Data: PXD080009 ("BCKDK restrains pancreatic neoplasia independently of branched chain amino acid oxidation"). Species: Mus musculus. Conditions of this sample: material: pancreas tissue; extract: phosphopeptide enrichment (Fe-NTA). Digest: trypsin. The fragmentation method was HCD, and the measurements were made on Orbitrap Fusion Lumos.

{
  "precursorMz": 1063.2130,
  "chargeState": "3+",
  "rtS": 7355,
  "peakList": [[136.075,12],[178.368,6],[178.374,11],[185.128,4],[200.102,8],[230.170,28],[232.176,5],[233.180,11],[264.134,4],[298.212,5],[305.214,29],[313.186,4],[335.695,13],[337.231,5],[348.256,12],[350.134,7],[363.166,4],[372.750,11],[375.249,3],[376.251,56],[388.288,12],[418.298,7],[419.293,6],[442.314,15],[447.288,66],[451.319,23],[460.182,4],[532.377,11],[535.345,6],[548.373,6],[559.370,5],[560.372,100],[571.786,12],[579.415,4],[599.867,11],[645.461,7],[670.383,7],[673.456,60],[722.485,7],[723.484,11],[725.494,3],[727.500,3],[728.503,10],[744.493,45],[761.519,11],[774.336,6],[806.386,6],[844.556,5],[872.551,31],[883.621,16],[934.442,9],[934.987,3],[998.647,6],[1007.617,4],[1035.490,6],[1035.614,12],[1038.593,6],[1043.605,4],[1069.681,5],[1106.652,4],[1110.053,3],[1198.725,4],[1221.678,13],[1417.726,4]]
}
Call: [+304.2071]-AALLAQYADVT[+79.9663]DEEDEADK[+304.2071]K[+304.2071] - confident
Elemental formula: C117[13C]21H223N26[15N]6O50P
Mass error: +0.5 ppm
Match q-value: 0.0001
Protein match: Coiled-coil domain-containing protein 43 (Ccdc43, Q9CR29)
Position in protein: 127-146
Protein's organism: Mus musculus
Fragment assignments: 451.319 (y1) | 883.621 (y2) | 442.314 (y2(2+)) | 998.647 (y3) | 1069.681 (y4) | 535.345 (y4(2+)) | 1198.725 (y5) | 599.867 (y5(2+)) | 934.442 (y10(2+)) | 376.251 (b1) | 447.288 (b2) | 560.372 (b3) | 673.456 (b4) | 744.493 (b5) | 872.551 (b6) | 1035.614 (b7) | 1106.652 (b8) | 1221.678 (b9) | 934.987 (y11-H3PO4(2+)) | 348.256 (a1) | 419.293 (a2) | 532.377 (a3) | 645.461 (a4) | 844.556 (a6) | 1007.617 (a7) | 185.128 (int AL) | 200.102 (int AQ) | 298.212 (int ALL) | 313.186 (int LAQ) | 350.134 (int YAD) | 363.166 (int AQY) | 136.075 (immonium Y) | 305.214 (whole tag)